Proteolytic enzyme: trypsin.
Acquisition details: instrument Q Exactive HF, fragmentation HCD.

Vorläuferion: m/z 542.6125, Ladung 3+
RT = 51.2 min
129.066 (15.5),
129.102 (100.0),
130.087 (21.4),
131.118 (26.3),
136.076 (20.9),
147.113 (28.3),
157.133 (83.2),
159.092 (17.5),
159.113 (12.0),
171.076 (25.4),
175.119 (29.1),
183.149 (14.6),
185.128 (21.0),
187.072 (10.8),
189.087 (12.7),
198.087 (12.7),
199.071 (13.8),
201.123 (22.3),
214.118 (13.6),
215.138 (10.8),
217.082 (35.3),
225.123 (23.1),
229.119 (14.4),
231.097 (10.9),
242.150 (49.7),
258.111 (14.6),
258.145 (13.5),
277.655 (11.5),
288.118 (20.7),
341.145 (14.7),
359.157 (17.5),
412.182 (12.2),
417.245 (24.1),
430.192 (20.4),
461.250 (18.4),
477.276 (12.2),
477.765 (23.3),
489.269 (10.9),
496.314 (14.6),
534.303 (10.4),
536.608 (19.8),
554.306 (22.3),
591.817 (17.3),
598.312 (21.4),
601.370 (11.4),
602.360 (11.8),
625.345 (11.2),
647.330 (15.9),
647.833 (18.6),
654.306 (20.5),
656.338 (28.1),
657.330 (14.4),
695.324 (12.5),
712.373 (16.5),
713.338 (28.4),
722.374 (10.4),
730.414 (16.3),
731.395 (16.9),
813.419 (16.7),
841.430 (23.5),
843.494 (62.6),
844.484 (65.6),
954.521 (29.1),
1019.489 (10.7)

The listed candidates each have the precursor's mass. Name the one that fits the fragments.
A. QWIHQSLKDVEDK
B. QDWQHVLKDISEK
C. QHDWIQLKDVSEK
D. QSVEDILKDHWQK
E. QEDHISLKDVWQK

Answer: D
Match counts for b and y ions: 2 for A, 1 for B, 1 for C, 10 for D and 3 for E.

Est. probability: 0.99
Annotation: 129.102 y1-H2O; 130.087 y1-NH3; 147.113 y1; 159.092 W immonium; 198.087 b2-H2O; 199.071 b2-NH3; 258.145 y2-NH3; 461.250 y3; 477.765 y7 2+; 534.303 y8 2+; 536.608 p-H2O 3+; 591.817 y9 2+; 598.312 y4; 647.330 y10-H2O 2+; 647.833 y10-H2O 2+ iso1; 654.306 b6-H2O; 656.338 y10 2+; 695.324 y5-H2O; 713.338 y5; 813.419 p 2+; 841.430 y6; 954.521 y7